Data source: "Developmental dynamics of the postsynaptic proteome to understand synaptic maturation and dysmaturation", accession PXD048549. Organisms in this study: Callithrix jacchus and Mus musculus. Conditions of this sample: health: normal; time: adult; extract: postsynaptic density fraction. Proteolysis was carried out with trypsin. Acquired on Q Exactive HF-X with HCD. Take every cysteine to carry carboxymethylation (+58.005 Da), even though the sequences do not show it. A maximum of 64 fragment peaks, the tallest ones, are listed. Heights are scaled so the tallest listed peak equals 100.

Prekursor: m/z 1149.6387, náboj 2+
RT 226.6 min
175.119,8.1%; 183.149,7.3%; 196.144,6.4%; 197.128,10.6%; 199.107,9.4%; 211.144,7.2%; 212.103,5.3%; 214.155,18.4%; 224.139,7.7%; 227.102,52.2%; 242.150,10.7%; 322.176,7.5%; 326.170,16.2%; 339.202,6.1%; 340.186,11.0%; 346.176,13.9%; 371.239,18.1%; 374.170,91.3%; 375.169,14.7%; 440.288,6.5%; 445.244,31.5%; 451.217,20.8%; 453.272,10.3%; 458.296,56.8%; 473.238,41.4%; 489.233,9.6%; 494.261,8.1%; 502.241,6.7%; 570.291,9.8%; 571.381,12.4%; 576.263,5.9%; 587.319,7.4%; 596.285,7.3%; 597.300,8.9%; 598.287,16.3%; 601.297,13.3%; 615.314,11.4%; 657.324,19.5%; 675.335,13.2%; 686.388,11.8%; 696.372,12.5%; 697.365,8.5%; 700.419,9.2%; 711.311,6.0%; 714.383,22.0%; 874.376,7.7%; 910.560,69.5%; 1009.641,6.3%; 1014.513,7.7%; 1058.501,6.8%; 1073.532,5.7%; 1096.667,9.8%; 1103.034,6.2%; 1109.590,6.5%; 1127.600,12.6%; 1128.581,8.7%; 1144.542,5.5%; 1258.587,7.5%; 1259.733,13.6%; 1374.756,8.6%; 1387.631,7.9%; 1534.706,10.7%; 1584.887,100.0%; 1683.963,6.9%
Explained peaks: 458.296 [y4]; 571.381 [y5]; 700.419 [y6]; 910.560 [y8]; 1009.641 [y9]; 1096.667 [y10]; 1259.733 [y11]; 1374.756 [y12]; 1584.887 [y14]; 1683.963 [y15]; 242.150 [b2]; 339.202 [b3]; 615.314 [b5]; 714.383 [b6]; 440.288 [y4-H2O]; 224.139 [b2-H2O]; 322.176 [b3-NH3]; 451.217 [b4-NH3]; 597.300 [b5-H2O]; 598.287 [b5-NH3]; 696.372 [b6-H2O]; 214.155 [a2]; 587.319 [a5]; 686.388 [a6]; 183.149 [int LP-CO]; 197.128 [int VP]; 199.107 [int PT]; 211.144 [int LP]; 227.102 [int PE]; 326.170 [int PLD]; 340.186 [int LPE]; 374.170 [int PEF]; 453.272 [int PIEI]; 473.238 [int PEFV]; 489.233 [int PLDY]; 570.291 [int PEFVP]; 576.263 [int PLDYS]; 675.335 [int PLDYSV]
Candidates:
#1 QLPEFVPLDYSVPIEIPTIK	99%
Modifications: none | Molecular formula: C110H172N22O31 | Error: +3.0 ppm | Backbone bonds with an ion: 12 of 19 | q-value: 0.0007 | Taxon: Callithrix jacchus | Measured neutral mass: 2297.263 Da | Order not shown by the fragments: Q1-L2, E4-F5, P7-L8, P13-I14, P17-K20